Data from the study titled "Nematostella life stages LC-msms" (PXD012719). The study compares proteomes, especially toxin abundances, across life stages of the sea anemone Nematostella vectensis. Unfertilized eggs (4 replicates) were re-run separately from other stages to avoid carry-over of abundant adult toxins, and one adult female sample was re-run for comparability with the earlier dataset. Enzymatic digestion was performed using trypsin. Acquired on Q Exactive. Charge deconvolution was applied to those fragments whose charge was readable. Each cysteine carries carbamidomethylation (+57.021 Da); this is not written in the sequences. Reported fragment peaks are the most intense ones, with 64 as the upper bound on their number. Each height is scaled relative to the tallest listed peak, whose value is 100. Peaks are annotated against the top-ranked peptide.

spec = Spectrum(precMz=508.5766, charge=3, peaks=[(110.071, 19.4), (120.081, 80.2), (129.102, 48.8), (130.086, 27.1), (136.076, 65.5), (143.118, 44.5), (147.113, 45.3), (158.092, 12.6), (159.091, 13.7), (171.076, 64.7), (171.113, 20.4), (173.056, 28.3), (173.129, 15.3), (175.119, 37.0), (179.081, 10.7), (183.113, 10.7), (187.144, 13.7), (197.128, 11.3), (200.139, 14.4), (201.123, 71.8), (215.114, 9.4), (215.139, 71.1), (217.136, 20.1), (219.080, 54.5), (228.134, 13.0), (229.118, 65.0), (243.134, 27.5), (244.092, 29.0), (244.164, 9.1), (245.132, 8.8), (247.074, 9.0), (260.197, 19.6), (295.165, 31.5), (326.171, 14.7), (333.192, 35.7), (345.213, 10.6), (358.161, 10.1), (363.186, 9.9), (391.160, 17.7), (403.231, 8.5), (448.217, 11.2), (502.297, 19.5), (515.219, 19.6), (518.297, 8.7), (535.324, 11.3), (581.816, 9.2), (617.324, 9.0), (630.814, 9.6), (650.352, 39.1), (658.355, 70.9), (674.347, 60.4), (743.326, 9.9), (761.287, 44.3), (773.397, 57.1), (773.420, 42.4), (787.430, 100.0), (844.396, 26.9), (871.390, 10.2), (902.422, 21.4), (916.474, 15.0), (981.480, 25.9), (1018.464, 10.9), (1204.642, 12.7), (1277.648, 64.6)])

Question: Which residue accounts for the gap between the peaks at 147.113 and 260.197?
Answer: The difference is 113.084, which corresponds to leucine or isoleucine (L/I), residue mass 113.084.

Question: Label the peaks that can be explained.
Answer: 147.113: y1 +K | 260.197: y2 +I | 535.324: y4 +QF | 650.352: y5 +D | 581.816: y9++ | 1277.648: y10 +D | 247.074: b2 +DM | 761.287: b6 | 129.102: y1-H2O | 130.086: y1-NH3 | 518.297: y4-NH3 | 630.814: y10-NH3++ | 219.080: a2 | 391.160: DQF internal | 515.219: DRQD internal | 120.081: F immonium

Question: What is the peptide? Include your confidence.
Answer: DMDRQDIDQFIK (0.99)

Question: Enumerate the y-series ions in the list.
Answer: y1, y2, y4, y5, y9 and y10.